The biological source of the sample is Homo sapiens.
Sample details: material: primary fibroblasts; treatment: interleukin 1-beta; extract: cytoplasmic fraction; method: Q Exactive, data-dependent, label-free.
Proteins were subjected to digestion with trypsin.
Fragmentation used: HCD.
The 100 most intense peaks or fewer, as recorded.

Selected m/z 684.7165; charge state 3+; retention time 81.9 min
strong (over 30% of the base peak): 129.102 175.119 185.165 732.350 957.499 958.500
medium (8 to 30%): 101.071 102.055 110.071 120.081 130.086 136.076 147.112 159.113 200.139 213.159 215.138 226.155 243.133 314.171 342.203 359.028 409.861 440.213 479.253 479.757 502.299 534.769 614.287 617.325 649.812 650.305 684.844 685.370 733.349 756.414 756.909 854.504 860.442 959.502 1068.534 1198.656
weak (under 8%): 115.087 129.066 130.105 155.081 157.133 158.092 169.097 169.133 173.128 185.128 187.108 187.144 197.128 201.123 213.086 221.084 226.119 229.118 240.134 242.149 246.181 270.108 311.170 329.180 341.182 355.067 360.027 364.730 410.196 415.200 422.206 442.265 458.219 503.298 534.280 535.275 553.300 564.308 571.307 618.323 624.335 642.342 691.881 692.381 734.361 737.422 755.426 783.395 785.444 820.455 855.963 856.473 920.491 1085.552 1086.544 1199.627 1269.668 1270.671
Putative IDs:
1) VLEAKELALQPKDDIVDR [confident, 99%]
Molecular formula: C90H154N24O30
Calculated monoisotopic mass: 2051.1263 Da
Intensity explained: 60%
Organism: Homo sapiens
Neutral mass: 2051.128 Da
Marked peaks:
101.07	Q immonium
102.06	E immonium
157.13	internal-LA-CO
158.09	y1-NH3
175.12	y1
185.13	internal-LA
185.17	a2
200.14	internal-AK
201.12	internal-DI-CO
213.16	b2
215.14	internal-LE-CO
226.12	internal-QP
226.16	internal-PK
229.12	internal-DI
242.15	internal-LQ
243.13	internal-LE
311.17	internal-EAK-H2O
314.17	internal-LEA
329.18	internal-EAK
341.18	internal-PKD
342.20	b3
422.21	y7-NH3^2
442.27	internal-LEAK
479.25	y8^2
479.76	y8^2 M+1
502.30	y4
503.30	y4 M+1
534.28	y9-H2O^2
534.77	y9-NH3^2
535.28	y9-NH3^2 M+1
617.33	y5
618.32	y5 M+1
691.88	y12^2
692.38	y12^2 M+1
732.35	y6
733.35	y6 M+1
756.41	y13^2
820.46	y14^2
854.50	b8
855.96	y15^2
856.47	y15^2 M+1
860.44	y7
920.49	y16^2
957.50	y8
958.50	y8 M+1
959.50	y8 M+2
1068.53	y9-NH3
1085.55	y9
1198.66	y10
1269.67	y11
1270.67	y11 M+1